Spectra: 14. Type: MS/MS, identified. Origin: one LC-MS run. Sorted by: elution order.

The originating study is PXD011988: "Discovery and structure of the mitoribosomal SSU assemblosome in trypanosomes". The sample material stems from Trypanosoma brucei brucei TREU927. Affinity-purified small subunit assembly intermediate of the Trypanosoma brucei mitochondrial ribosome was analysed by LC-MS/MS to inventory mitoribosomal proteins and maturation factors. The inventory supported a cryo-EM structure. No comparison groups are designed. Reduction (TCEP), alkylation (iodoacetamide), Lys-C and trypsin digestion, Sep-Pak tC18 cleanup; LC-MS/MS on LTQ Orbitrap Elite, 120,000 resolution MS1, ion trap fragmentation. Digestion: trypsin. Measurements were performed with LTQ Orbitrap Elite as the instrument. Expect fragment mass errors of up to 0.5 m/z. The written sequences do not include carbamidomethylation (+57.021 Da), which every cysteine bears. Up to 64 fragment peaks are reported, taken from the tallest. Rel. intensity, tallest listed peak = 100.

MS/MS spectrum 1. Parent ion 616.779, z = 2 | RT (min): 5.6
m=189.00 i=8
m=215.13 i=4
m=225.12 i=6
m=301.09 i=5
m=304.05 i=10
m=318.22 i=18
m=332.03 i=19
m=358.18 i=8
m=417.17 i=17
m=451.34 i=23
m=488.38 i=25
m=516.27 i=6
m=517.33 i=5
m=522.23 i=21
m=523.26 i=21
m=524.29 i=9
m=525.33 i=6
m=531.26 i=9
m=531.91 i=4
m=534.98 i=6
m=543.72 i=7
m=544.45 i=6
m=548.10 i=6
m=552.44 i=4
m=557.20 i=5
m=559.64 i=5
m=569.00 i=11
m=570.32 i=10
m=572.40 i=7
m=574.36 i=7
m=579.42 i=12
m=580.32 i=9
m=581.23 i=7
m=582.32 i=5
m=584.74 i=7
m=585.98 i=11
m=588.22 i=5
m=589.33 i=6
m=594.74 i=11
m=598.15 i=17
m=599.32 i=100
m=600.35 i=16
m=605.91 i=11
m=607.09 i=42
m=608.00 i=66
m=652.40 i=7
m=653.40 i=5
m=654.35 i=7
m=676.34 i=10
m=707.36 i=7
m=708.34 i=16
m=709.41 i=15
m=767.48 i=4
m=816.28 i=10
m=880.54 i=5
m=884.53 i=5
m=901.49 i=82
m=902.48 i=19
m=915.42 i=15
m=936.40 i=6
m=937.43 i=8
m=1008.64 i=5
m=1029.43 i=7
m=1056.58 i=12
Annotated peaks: 301.09: y3-17 | 304.05: a4 | 318.22: y3 | 332.03: b4 | 417.17: y4 | 451.34: y8^2 | 516.27: y5 | 531.26: y9^2 | 557.20: b6 | 608.00: parent-18^2 | 676.34: y6 | 816.28: b8 | 884.53: y8-17 | 901.49: y8 | 902.48: y8 M+1 | 915.42: b9 | 1029.43: b10
Possible identities:
#1 GGGCPQCVVNGK (prob. 99%)
Modifications: only the fixed ones; Theoretical neutral mass: 1231.5438 Da

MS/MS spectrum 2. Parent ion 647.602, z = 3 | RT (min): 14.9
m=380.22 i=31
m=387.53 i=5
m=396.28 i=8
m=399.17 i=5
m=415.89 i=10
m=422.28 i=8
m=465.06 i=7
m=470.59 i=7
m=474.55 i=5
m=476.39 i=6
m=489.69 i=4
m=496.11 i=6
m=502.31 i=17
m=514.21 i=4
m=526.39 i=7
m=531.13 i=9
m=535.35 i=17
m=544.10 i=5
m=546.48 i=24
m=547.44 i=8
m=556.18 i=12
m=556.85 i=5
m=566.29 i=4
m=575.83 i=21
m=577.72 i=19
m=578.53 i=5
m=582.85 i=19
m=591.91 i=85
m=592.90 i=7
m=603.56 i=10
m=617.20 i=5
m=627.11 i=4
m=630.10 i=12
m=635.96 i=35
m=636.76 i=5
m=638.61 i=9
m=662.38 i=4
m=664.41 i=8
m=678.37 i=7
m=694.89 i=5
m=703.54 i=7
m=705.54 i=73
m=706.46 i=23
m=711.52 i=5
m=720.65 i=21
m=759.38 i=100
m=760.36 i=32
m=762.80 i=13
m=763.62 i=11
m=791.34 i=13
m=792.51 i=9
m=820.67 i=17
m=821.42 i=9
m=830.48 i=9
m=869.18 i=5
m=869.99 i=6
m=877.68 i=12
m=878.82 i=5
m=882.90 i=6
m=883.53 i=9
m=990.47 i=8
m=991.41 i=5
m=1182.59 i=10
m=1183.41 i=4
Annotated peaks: 380.22: y8^2 | 396.28: b6^2 | 415.89: y9^2 | 476.39: b7^2 | 502.31: y6 | 556.18: b8^2 | 575.83: y11^2 | 582.85: b9-18^2 | 591.91: b9^2 | 662.38: y7 | 678.37: b5 | 720.65: b11^2 | 759.38: y8 | 760.36: y8 M+1 | 791.34: b6 | 830.48: y9 | 990.47: y10 | 991.41: y10 M+1 | 1182.59: b9 | 1183.41: b9 M+1
Possible identities:
#1 RETCMLCCAPCPSGGGK (prob. 99%)
Modifications: only the fixed ones; Theoretical neutral mass: 1939.7831 Da

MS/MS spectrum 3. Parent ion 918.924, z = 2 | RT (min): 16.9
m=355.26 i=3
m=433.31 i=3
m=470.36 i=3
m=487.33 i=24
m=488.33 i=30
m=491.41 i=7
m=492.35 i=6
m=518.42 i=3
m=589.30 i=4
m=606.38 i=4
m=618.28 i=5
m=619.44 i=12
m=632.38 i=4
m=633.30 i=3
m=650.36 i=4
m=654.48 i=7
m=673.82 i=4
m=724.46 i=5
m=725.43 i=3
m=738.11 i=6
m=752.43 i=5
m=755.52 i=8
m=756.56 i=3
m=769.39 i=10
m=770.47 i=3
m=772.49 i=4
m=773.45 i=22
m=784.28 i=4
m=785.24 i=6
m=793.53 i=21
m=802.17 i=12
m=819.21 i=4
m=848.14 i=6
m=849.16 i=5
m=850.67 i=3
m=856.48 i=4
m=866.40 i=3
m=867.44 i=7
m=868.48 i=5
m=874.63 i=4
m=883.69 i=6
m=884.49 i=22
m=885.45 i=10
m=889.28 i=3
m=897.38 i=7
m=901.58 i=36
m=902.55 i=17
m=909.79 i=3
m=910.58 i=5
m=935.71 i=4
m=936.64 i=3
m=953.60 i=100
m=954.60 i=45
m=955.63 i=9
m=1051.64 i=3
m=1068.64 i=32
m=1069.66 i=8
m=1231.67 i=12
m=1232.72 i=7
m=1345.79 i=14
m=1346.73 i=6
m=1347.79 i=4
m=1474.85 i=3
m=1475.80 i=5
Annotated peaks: 491.41: y4 | 492.35: b4 | 589.30: b5-17 | 606.38: b5 | 654.48: y5 | 738.11: y12^2 | 752.43: b6-17 | 755.52: y6 | 756.56: y6 M+1 | 769.39: b6 | 770.47: b6 M+1 | 802.17: y13^2 | 866.40: b7-18 | 867.44: b7-17 | 868.48: b7-17 M+1 | 883.69: y14^2 | 884.49: b7 | 885.45: b7 M+1 | 953.60: y8 | 954.60: y8 M+1 | 1051.64: y9-17 | 1068.64: y9 | 1069.66: y9 M+1 | 1231.67: y10 | 1232.72: y10 M+1 | 1345.79: y11 | 1474.85: y12
Possible identities:
#1 AYQENYDPTTYSTKR (prob. 99%)
Modifications: none; Theoretical neutral mass: 1835.8326 Da

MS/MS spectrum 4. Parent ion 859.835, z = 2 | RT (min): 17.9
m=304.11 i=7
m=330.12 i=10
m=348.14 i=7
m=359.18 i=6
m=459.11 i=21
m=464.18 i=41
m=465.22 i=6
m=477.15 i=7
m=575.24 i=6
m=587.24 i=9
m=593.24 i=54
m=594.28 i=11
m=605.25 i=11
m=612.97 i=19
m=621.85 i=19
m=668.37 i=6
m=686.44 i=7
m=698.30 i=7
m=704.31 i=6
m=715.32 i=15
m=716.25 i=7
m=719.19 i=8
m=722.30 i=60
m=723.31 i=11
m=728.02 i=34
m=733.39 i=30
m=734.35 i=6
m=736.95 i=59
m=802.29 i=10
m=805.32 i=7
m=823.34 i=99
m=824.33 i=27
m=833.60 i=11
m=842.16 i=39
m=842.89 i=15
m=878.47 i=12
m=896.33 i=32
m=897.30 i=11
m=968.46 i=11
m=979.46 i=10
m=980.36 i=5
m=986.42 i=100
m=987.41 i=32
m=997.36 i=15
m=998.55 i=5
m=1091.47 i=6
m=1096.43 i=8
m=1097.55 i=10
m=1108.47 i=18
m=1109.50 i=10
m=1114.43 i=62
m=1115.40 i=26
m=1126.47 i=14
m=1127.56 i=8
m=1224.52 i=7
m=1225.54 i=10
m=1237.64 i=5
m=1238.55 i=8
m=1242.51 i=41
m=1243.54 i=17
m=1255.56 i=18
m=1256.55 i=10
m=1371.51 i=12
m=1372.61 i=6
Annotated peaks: 304.11: y2 | 330.12: b3-18 | 348.14: b3 | 459.11: b4-18 | 464.18: y3 | 465.22: y3 M+1 | 477.15: b4 | 575.24: y4-18 | 587.24: b5-18 | 593.24: y4 | 594.28: y4 M+1 | 605.25: b5 | 612.97: y9-18^2 | 621.85: y9^2 | 686.44: y10^2 | 704.31: y5-18 | 715.32: b6-18 | 722.30: y5 | 723.31: y5 M+1 | 733.39: b6 | 734.35: b6 M+1 | 736.95: y11^2 | 802.29: y12^2 | 805.32: y6-18 | 823.34: y6 | 824.33: y6 M+1 | 896.33: b7 | 897.30: b7 M+1 | 968.46: y7-18 | 979.46: b8-18 | 986.42: y7 | 987.41: y7 M+1 | 997.36: b8 | 998.55: b8 M+1 | 1096.43: y8-18 | 1108.47: b9-18 | 1109.50: b9-18 M+1 | 1114.43: y8 | 1115.40: y8 M+1 | 1126.47: b9 | 1127.56: b9 M+1 | 1224.52: y9-18 | 1225.54: y9-17 | 1238.55: b10-17 | 1242.51: y9 | 1243.54: y9 M+1 | 1255.56: b10 | 1256.55: b10 M+1 | 1371.51: y10 | 1372.61: y10 M+1
Possible identities:
#1 DMTEQQYTEECER (prob. 99%)
Modifications: only the fixed ones; Theoretical neutral mass: 1717.6560 Da

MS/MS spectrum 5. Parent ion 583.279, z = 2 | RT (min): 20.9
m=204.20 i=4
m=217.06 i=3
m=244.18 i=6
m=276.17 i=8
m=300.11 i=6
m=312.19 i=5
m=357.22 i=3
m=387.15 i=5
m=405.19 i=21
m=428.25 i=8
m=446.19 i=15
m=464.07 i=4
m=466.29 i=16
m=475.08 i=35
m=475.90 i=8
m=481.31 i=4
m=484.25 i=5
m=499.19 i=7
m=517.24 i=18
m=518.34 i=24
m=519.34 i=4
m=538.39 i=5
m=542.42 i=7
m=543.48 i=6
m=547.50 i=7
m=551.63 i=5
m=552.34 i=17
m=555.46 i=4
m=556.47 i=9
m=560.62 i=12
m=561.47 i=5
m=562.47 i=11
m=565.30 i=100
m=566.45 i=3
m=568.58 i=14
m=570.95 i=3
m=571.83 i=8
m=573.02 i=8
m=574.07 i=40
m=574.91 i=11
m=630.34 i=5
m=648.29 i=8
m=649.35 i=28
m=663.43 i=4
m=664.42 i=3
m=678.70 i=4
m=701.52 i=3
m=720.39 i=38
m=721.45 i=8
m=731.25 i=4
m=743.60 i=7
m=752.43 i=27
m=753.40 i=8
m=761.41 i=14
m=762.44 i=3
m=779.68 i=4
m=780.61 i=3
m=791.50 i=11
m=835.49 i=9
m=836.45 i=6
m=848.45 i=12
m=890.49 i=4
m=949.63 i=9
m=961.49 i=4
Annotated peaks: 217.06: b2 | 276.17: y2 | 300.11: b3-18 | 357.22: b4-18 | 405.19: y3 | 428.25: b5-18 | 446.19: b5 | 466.29: y9-18^2 | 475.08: y9^2 | 499.19: b6-18 | 517.24: b6 | 518.34: y4 | 519.34: y4 M+1 | 574.07: parent-18^2 | 630.34: b7-18 | 648.29: b7 | 649.35: y5 | 720.39: y6 | 721.45: y6 M+1 | 761.41: b8 | 762.44: b8 M+1 | 791.50: y7 | 848.45: y8 | 890.49: b9 | 949.63: y9
Possible identities:
#1 DTTGAAMLETR (prob. 99%)
Modifications: none; Theoretical neutral mass: 1164.5445 Da

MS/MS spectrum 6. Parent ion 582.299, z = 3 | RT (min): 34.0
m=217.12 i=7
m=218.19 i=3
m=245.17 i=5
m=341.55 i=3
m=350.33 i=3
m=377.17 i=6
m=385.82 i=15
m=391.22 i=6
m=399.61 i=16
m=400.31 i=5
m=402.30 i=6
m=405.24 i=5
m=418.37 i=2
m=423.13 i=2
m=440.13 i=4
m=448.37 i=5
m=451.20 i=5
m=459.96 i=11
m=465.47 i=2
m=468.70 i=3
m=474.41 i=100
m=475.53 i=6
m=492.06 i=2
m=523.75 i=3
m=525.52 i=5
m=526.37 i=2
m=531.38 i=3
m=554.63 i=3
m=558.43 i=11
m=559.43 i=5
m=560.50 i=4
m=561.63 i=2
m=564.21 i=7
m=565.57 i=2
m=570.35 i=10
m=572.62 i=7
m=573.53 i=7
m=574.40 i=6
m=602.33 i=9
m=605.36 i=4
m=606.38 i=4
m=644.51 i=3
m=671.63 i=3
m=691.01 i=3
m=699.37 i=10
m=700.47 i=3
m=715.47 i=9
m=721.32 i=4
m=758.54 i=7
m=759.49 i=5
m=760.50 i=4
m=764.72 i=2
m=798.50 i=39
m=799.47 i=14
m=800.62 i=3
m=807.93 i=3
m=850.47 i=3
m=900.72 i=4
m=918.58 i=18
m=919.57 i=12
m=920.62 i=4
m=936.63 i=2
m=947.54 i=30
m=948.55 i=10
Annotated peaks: 399.61: b7^2 | 474.41: y9^2 | 570.35: b10^2 | 606.38: y6 | 699.37: b6 | 700.47: b6 M+1 | 721.32: y7 | 798.50: b7 | 799.47: b7 M+1 | 850.47: y8 | 947.54: y9 | 948.55: y9 M+1
Possible identities:
#1 AERDINVPEDGLAFAK (prob. 99%)
Modifications: none; Theoretical neutral mass: 1743.8792 Da

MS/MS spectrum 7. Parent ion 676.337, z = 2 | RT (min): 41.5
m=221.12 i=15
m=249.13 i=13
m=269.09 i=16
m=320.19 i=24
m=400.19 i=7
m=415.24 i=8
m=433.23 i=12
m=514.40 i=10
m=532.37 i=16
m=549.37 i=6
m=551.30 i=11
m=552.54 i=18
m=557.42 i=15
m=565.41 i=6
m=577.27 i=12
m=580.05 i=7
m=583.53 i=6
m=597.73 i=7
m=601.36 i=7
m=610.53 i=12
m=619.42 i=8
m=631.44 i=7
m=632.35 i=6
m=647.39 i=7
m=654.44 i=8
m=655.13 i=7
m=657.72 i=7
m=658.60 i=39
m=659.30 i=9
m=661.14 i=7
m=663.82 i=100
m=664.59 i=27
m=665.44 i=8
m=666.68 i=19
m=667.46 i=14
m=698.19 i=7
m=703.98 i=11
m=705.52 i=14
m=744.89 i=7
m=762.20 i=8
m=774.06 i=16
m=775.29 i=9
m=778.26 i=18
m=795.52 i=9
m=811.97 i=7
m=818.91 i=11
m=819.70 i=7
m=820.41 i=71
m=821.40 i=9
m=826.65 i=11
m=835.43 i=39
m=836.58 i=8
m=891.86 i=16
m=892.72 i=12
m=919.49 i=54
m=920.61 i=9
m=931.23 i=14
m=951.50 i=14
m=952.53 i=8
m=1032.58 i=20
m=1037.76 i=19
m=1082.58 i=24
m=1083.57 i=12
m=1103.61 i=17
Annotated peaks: 221.12: a2 | 249.13: b2 | 320.19: b3 | 400.19: y3-17 | 415.24: b4-18 | 433.23: b4 | 514.40: b5-18 | 532.37: b5 | 552.54: y9^2 | 577.27: y4 | 619.42: a6 | 647.39: b6 | 705.52: y5 | 820.41: y6 | 821.40: y6 M+1 | 919.49: y7 | 920.61: y7 M+1 | 1032.58: y8 | 1103.61: y9
Possible identities:
#1 TFALVDQCLER (prob. 99%)
Modifications: only the fixed ones; Theoretical neutral mass: 1350.6602 Da

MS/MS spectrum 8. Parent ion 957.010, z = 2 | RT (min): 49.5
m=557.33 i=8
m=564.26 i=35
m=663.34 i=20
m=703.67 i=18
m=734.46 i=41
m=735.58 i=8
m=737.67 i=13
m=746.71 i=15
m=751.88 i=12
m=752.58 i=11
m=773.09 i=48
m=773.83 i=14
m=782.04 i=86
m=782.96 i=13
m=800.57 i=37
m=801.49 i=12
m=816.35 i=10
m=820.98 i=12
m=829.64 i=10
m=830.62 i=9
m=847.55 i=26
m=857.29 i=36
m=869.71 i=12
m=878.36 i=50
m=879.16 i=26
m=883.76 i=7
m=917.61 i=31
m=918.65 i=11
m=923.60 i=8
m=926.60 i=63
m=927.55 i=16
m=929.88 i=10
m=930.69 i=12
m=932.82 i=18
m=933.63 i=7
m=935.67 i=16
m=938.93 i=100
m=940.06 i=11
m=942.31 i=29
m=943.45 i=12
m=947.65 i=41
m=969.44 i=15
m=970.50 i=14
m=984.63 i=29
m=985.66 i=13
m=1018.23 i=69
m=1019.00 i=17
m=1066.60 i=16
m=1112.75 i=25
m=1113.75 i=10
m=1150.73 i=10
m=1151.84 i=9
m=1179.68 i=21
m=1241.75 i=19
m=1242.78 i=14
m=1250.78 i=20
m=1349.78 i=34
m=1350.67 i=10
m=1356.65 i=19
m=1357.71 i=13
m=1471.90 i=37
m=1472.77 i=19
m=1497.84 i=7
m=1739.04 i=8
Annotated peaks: 557.33: b5 | 564.26: y4 | 663.34: y5 | 734.46: y6 | 735.58: y6 M+1 | 800.57: y13^2 | 801.49: b7 | 829.64: y7-18 | 847.55: y7 | 857.29: y14^2 | 947.65: parent-18^2 | 984.63: y8 | 985.66: y8 M+1 | 1066.60: b9 | 1112.75: y9 | 1113.75: y9 M+1 | 1179.68: b10 | 1241.75: y10 | 1242.78: y10 M+1 | 1250.78: b11 | 1349.78: b12 | 1350.67: b12 M+1 | 1356.65: y11 | 1357.71: y11 M+1 | 1471.90: y12 | 1472.77: y12 M+1 | 1739.04: b15
Possible identities:
#1 SLLKDDEQHLAVFLER (prob. 99%)
Modifications: none; Theoretical neutral mass: 1912.0054 Da

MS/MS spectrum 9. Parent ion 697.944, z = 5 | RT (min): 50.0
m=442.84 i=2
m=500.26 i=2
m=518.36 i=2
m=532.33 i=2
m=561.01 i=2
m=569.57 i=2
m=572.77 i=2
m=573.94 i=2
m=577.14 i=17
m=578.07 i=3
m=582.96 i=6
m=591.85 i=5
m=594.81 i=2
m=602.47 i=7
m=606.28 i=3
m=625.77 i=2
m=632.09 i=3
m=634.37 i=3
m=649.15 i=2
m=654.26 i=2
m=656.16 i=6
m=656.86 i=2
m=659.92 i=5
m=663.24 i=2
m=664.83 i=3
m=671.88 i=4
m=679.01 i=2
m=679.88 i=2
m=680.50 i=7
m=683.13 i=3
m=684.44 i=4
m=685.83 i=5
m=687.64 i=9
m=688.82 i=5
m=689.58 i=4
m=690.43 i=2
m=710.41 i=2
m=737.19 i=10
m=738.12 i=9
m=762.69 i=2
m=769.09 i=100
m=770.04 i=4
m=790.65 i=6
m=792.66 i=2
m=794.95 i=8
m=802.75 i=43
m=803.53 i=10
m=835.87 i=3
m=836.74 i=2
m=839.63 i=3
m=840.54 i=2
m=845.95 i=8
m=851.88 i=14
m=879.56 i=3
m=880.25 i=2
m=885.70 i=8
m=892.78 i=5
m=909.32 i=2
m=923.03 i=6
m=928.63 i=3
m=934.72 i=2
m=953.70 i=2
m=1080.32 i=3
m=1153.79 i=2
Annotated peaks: 737.19: y12^2 | 769.09: y20^3 | 802.75: y21^3 | 851.88: b15^2
Possible identities:
#1 YKGELLETFTPGQHTNPVYPVDDGYDVFRK (prob. 85%)
Modifications: none; Theoretical neutral mass: 3484.6939 Da

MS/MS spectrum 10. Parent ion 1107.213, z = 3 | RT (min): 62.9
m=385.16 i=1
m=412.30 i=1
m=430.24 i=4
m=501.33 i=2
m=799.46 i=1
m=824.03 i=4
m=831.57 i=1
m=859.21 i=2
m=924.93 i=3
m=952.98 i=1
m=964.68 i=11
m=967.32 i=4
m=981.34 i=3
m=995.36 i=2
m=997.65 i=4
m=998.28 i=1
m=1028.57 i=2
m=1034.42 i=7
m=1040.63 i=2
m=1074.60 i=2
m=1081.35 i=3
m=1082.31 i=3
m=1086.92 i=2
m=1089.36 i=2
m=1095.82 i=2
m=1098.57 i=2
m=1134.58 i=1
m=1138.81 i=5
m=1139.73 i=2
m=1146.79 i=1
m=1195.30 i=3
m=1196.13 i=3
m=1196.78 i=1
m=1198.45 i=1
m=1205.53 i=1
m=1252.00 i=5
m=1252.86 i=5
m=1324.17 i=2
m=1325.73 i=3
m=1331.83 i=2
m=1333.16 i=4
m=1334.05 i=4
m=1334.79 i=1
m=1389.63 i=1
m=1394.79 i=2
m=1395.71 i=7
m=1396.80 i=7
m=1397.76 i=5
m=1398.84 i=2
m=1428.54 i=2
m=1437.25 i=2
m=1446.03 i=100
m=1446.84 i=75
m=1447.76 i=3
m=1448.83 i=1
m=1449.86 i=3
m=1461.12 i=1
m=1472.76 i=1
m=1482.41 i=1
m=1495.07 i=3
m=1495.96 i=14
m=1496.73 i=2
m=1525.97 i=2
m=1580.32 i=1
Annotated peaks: 430.24: b4 | 501.33: y4 | 859.21: y15^2 | 981.34: y17^2 | 1081.35: y19^2 | 1138.81: y20^2 | 1195.30: y21^2 | 1252.00: y22^2 | 1333.16: y23^2 | 1446.03: y25^2
Possible identities:
#1 TTQVPQYILDAEIMAGRGDQCCIVVTQPR (prob. 90%)
Modifications: only the fixed ones; Theoretical neutral mass: 3318.6159 Da

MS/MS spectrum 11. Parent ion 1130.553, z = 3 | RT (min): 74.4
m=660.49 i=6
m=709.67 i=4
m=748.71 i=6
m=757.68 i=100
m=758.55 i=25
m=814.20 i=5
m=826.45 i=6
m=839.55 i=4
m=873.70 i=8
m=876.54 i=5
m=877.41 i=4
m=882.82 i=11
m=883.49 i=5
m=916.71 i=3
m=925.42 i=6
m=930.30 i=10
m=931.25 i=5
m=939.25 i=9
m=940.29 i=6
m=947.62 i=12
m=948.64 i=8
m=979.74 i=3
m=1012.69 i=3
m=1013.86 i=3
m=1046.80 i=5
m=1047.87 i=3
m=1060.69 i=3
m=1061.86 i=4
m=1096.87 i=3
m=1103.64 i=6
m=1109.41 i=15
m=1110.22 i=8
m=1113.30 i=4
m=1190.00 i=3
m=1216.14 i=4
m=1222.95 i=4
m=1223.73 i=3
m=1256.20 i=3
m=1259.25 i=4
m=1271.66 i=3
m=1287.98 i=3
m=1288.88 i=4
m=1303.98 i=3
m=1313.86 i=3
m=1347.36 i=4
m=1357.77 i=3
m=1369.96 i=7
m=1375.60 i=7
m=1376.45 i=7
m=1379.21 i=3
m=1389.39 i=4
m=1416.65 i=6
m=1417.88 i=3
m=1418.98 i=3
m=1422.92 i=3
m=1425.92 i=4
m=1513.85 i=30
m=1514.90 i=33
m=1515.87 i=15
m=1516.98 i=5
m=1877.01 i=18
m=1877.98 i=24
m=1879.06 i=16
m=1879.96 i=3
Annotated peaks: 660.49: y6 | 757.68: y15^2 | 814.20: y16^2 | 876.54: y8 | 882.82: b16^2 | 930.30: b17-18^2 | 939.25: b17^2 | 947.62: y9 | 948.64: y9 M+1 | 1046.80: y10 | 1047.87: y10 M+1 | 1357.77: b12 | 1513.85: y15 | 1514.90: y15 M+1 | 1877.01: b17 | 1877.98: b17 M+1
Possible identities:
#1 LDISLVGSCQHFDGYALPPSDAVATDITSLAR (prob. 90%)
Modifications: only the fixed ones; Theoretical neutral mass: 3388.6609 Da

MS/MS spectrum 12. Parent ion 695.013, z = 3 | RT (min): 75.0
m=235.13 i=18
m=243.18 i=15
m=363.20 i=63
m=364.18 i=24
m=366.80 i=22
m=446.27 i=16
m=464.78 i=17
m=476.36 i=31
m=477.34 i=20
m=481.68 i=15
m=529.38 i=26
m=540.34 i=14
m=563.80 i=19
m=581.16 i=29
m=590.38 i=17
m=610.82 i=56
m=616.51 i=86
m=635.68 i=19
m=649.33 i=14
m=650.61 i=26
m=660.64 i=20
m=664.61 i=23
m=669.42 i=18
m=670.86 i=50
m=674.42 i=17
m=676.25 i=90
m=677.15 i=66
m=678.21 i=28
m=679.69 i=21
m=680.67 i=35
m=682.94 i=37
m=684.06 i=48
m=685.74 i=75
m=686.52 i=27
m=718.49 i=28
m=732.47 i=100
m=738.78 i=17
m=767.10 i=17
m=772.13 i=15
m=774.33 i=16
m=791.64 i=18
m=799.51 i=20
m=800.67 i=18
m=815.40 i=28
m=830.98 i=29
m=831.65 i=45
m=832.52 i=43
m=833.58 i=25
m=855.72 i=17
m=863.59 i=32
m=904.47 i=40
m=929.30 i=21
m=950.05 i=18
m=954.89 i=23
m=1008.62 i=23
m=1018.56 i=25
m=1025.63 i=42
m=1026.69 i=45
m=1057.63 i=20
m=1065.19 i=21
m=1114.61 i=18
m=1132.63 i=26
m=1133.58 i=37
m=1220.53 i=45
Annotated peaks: 366.80: y6^2 | 464.78: b8^2 | 529.38: b9^2 | 610.82: b10^2 | 669.42: b6-18 | 676.25: b11^2 | 732.47: y6 | 774.33: b13^2 | 815.40: b7 | 830.98: b14^2 | 863.59: y7 | 904.47: b15^2 or y15^2 | 954.89: b16^2 | 1026.69: y8 | 1057.63: b9 | 1220.53: b10
Possible identities:
#1 EM(+15.99)APELQLEYMPVLFTR (prob. 90%)
Modifications: oxidation on M2; Theoretical neutral mass: 2082.0166 Da

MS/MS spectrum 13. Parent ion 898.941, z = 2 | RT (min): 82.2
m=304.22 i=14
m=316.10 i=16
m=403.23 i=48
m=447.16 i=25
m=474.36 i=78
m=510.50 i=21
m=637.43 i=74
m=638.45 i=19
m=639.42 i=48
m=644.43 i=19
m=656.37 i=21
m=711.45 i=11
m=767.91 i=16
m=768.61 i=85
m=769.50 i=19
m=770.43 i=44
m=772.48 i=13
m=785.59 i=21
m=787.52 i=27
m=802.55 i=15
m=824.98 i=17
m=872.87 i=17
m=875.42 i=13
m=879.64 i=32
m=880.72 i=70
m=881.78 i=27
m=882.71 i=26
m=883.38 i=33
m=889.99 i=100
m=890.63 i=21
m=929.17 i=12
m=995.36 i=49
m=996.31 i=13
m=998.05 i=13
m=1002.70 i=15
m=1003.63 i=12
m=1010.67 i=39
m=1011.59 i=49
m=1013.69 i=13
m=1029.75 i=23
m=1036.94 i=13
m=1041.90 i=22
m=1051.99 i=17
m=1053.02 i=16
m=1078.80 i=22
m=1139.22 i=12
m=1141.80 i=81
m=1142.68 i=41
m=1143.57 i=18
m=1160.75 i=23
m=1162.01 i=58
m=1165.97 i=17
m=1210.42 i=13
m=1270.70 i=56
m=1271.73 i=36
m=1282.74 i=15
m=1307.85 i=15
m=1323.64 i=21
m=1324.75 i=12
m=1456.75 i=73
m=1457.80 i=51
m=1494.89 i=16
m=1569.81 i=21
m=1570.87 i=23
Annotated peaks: 304.22: y2 | 403.23: y3 | 474.36: y4 | 510.50: b4-17 | 637.43: y5 | 639.42: b5-17 | 656.37: b5 | 768.61: y6 | 770.43: b6-17 | 785.59: y12^2 | 787.52: b6 | 889.99: parent-18^2 | 1010.67: y8 | 1011.59: b8-18 | 1029.75: b8 | 1141.80: y9 | 1142.68: y9 M+1 | 1160.75: b9 | 1270.70: y10 | 1271.73: y10 M+1 | 1323.64: b10 | 1324.75: b10 M+1 | 1456.75: y11 | 1457.80: y11 M+1 | 1569.81: y12 | 1570.87: y12 M+1
Possible identities:
#1 QVIWEMLEMYAVER (prob. 99%)
Modifications: none; Theoretical neutral mass: 1795.8637 Da

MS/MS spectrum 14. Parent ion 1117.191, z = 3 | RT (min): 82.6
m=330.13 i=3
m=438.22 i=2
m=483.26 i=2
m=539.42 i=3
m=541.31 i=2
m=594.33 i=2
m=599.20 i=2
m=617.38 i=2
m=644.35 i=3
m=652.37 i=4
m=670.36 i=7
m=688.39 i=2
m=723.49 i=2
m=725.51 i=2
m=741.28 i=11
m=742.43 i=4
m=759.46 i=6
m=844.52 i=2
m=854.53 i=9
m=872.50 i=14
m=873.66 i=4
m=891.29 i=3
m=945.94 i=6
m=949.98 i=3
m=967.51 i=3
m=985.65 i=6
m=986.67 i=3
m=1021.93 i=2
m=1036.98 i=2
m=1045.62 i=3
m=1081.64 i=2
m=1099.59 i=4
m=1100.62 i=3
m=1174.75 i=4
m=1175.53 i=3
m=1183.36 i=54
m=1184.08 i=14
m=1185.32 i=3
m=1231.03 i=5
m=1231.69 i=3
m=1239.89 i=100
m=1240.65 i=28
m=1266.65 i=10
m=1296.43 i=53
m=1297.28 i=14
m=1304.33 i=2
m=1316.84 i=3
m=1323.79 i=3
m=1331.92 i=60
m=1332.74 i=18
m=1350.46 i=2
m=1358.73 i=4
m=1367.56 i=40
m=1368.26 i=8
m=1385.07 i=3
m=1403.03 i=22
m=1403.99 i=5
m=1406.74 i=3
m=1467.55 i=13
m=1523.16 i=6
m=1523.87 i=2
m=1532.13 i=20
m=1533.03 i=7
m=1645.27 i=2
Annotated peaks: 438.22: y3 | 539.42: y4 | 617.38: b5 | 652.37: y5 | 670.36: b6-18 | 688.39: b6 | 723.49: y6 | 741.28: b7-18 | 742.43: b7-18 M+1 | 759.46: b7 | 844.52: a8 | 854.53: b8-18 | 872.50: b8 | 873.66: b8 M+1 | 967.51: b9-18 | 985.65: b9 | 986.67: b9 M+1 | 1045.62: y18^2 | 1183.36: y20^2 | 1239.89: y21^2 | 1296.43: y22^2 | 1331.92: y23^2 | 1367.56: y24^2 | 1403.03: y25^2 | 1467.55: y26^2 | 1532.13: y27^2
Possible identities:
#1 TWEEAAAILDCTVEELQQCNGHAALTYQK (prob. 99%)
Modifications: only the fixed ones; Theoretical neutral mass: 3348.5391 Da